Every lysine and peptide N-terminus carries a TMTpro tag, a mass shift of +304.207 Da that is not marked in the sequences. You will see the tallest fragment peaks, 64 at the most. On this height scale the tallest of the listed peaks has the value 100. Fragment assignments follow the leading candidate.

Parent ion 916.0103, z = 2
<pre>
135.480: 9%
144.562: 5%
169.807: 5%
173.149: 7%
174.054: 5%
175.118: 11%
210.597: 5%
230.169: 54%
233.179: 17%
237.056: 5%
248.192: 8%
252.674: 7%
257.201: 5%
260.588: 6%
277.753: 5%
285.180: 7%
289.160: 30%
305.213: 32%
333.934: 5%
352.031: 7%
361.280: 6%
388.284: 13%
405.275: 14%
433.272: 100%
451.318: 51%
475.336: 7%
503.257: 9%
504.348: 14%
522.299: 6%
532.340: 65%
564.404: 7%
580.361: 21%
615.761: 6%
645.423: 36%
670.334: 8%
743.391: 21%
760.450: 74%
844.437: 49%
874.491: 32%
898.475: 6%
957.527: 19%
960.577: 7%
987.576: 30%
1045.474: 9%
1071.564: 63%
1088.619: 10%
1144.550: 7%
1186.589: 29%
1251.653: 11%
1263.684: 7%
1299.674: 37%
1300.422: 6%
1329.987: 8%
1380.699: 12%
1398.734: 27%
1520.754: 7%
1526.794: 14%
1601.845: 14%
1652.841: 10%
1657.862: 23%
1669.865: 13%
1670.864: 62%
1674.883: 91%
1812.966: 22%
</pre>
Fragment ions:
- whole tag, 305.21
- a1+, 405.28
- b1+, 433.27
- y1+, 451.32
- a2+, 504.35
- b2+, 532.34
- y2+, 580.36
- b3+, 645.42
- y3+, 743.39
- b4+, 760.45
- y4+, 844.44
- b5+, 874.49
- y5+, 957.53
- b6+, 987.58
- y6+, 1071.56
- b7+, 1088.62
- y7+, 1186.59
- b8+, 1251.65
- y8+, 1299.67
- b9+, 1380.70
- y9+, 1398.73
Leading candidate: QVLDNLTM(diox)EK, 0.90
PTMs: dioxidation on M8; Precursor error: +0.4 ppm; Matched intensity: 57%; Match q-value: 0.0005; Species: Homo sapiens; Precursor neutral mass: 1830.006 Da; Order not shown by the fragments: none

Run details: Material from Mus musculus was analysed. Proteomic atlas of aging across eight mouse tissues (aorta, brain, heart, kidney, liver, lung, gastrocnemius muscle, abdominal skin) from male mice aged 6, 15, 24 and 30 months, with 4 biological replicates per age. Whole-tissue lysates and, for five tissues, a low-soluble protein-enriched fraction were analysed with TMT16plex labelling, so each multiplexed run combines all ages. Conditions of this sample: strain: C57BL/6J; genotype: wild type; mixed in run: ages 6, 15, 24 and 30 months. Protein digestion was performed with trypsin. Data were collected on Orbitrap Fusion Lumos.